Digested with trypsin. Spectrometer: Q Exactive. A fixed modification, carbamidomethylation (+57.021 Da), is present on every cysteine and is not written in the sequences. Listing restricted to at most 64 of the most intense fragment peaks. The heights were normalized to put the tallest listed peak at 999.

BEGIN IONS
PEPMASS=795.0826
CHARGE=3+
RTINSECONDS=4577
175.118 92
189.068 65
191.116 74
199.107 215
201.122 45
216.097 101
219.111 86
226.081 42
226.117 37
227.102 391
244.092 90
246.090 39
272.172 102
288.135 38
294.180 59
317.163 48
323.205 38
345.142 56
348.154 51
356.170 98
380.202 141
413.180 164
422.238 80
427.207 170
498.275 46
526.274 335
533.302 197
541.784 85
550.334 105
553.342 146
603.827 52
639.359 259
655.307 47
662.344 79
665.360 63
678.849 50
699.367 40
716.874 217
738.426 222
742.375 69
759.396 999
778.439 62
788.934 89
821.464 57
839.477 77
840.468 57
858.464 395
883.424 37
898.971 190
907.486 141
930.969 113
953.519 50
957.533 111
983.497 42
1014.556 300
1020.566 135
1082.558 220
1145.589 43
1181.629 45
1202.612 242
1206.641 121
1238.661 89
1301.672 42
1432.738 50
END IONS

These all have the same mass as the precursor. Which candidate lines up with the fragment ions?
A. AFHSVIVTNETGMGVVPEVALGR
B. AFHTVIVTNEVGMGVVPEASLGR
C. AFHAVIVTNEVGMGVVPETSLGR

Final answer: C, AFHAVIVTNEVGMGVVPETSLGR. Match counts for b and y ions: 4 for A, 4 for B and 22 for C.

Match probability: 99%
Annotation: {"175.118": "y1", "189.068": "int. GM", "191.116": "a2", "199.107": "int. PE-CO", "201.122": "int. VT", "216.097": "int. TN", "219.111": "b2", "226.081": "int. NE-H2O", "227.102": "int. PE", "244.092": "int. NE", "246.090": "int. GMG", "288.135": "int. VGM", "345.142": "int. TNE", "356.170": "b3", "380.202": "y7 2+", "427.207": "b4", "526.274": "b5", "533.302": "y5", "541.784": "b10 2+", "639.359": "b6", "662.344": "y6", "738.426": "b7", "742.375": "y7-NH3", "759.396": "y7", "821.464": "b8-H2O", "839.477": "b8", "858.464": "y8", "953.519": "b9", "957.533": "y9", "1014.556": "y10", "1082.558": "b10", "1145.589": "y11", "1181.629": "b11", "1202.612": "y12", "1301.672": "y13"}
Likely also present: GVPEWLELDKGAFK/2 at m/z 794.92, with y2 294.180, y4 422.238, y5 550.334, y6 665.360, y7 778.439, y8 907.486, y9 1020.566, y10 1206.641, y12 1432.738